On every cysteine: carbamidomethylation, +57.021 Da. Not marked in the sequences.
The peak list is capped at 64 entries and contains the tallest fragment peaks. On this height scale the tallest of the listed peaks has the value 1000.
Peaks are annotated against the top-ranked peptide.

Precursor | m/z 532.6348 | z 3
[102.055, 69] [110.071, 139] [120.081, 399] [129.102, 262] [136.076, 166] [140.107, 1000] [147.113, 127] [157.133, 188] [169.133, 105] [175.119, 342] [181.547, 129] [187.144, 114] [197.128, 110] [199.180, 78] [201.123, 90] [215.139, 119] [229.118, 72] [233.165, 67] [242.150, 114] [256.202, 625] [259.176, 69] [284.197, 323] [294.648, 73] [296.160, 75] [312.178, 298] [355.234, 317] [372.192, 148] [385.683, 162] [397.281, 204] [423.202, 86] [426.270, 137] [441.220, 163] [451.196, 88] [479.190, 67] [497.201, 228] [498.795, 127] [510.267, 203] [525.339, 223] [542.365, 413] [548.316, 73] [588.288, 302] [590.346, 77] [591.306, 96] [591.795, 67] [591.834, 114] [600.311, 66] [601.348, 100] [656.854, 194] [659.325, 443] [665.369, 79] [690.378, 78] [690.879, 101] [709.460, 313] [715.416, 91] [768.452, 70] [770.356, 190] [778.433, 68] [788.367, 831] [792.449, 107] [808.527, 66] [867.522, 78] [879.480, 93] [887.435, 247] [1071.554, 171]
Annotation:
| m/z | ion |
|---|---|
| 175.12 | y1 |
| 312.18 | y2 |
| 441.22 | y3 |
| 588.29 | y4 |
| 294.65 | y4++ |
| 659.33 | y5 |
| 788.37 | y6 |
| 887.44 | y7 |
| 1071.55 | y8 |
| 600.31 | y9++ |
| 656.85 | y10++ |
| 284.20 | b2 |
| 397.28 | b3 |
| 525.34 | b4 |
| 709.46 | b5 |
| 355.23 | b5++ |
| 808.53 | b6 |
| 770.36 | y6-H2O |
| 385.68 | y6-H2O++ |
| 591.31 | y9-H2O++ |
| 591.80 | y9-NH3++ |
| 157.13 | a1 |
| 256.20 | a2 |
| 201.12 | internal VE-CO |
| 229.12 | internal VE |
| 242.15 | internal IQ |
| 426.27 | internal IQK(prop) |
| 102.06 | imm. E |
| 110.07 | imm. H |
| 120.08 | imm. F |
Candidates, best first:
1. K(prop)VIQK(prop)VEAFEHR 0.55
2. (prop)-KVIQK(prop)VEAFEHR 0.20
Neutral mass: 1594.883 Da

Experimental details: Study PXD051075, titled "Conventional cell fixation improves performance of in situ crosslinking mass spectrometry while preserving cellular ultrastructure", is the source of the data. Species in the dataset: Escherichia coli and Homo sapiens. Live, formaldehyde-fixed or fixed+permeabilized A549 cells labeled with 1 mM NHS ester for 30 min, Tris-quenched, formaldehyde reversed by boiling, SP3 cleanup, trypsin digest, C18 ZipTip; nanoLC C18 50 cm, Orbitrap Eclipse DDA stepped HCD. Sample conditions: strain: A549; material: cells; treatment: 4% formaldehyde fixation; dose: 1 mM labeling reagent; time: 30 min labeling; medium: Ham's F-12K with 10% FBS. The protein sample was treated with trypsin for digestion. The spectra come from Orbitrap Eclipse, and fragmentation was by HCD.